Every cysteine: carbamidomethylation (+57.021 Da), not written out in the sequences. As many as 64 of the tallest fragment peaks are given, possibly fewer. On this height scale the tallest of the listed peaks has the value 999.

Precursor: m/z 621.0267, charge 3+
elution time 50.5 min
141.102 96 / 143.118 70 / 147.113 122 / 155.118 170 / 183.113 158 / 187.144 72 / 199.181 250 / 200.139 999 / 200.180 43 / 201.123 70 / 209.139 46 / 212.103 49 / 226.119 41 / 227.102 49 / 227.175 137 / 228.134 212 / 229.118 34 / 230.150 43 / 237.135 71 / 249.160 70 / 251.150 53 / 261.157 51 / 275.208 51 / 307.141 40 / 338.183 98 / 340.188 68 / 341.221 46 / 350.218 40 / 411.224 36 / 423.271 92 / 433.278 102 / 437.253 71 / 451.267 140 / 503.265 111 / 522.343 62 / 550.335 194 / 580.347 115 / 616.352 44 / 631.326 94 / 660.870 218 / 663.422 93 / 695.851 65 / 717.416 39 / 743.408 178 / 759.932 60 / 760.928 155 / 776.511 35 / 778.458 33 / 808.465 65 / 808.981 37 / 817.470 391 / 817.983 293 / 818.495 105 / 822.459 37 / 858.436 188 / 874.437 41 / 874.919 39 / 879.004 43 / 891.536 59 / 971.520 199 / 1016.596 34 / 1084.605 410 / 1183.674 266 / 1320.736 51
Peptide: NILSLHVLLDYFGTKK (99%)
Modified residues: none
Chemical formula: C88H141N21O23
Precursor error: +3.9 ppm
Intensity explained: 68%
Backbone bonds with an ion: 13 of 15
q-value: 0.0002
Precursor neutral mass: 1860.058 Da
Assigned peaks: y1 147.113; internal LS-H2O 183.113; internal IL-CO 199.181; a2 200.139; internal LS 201.123; internal HV-CO 209.139; internal IL 227.175; b2 228.134; internal LD 229.118; internal TK 230.150; internal HV 237.135; internal LH 251.150; y2 275.208; internal SLH 338.183; b3 341.221; internal LHV 350.218; b4-NH3 411.224; y4 433.278; internal SLHV 437.253; internal LSLH 451.267; y5 580.347; y11²⁺ 660.870; y12²⁺ 717.416; y6 743.408; y13²⁺ 760.928; y14-H2O²⁺ 808.465; y14²⁺ 817.470; y7 858.436; y8 971.520; y9 1084.605; y10 1183.674; y11 1320.736

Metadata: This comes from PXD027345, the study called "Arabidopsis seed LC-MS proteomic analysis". The sample analysed here came from Arabidopsis thaliana. Recorded for this sample: strain: Columbia-0; material: germinating seeds; genotype: wild type; extract: total protein, chloroform/methanol precipitation, tryptic digest. The digestion used trypsin. Fragmentation was carried out by HCD, with Q Exactive HF as the instrument.